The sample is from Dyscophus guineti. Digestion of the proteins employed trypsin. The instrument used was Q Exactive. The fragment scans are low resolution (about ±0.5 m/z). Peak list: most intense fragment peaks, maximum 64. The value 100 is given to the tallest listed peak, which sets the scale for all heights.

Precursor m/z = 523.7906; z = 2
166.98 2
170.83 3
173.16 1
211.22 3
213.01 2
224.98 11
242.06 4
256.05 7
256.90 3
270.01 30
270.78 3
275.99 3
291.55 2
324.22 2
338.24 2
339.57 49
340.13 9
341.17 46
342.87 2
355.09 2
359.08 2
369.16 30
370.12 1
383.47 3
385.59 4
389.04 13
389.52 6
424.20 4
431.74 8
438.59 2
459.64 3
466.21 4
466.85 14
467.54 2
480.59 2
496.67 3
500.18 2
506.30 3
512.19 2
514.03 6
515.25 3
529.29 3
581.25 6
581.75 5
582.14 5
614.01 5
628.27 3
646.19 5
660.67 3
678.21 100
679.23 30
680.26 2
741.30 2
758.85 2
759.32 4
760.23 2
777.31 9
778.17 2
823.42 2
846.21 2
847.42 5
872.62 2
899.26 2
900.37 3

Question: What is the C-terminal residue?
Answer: Arginine, R.

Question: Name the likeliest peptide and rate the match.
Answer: LGVVPPGHDR
Estimated probability: 99%

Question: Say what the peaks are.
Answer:
242.06 → a(3)
270.01 → b(3)
339.57 → y(6)^2
341.17 → a(4)
369.16 → b(4)
370.12 → b(4)+i
389.04 → y(7)^2
466.21 → b(5)
581.25 → y(5)
678.21 → y(6)
679.23 → y(6)+i
759.32 → y(7)-H2O
777.31 → y(7)
778.17 → y(7)+i

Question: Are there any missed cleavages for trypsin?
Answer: Missed cleavages: none.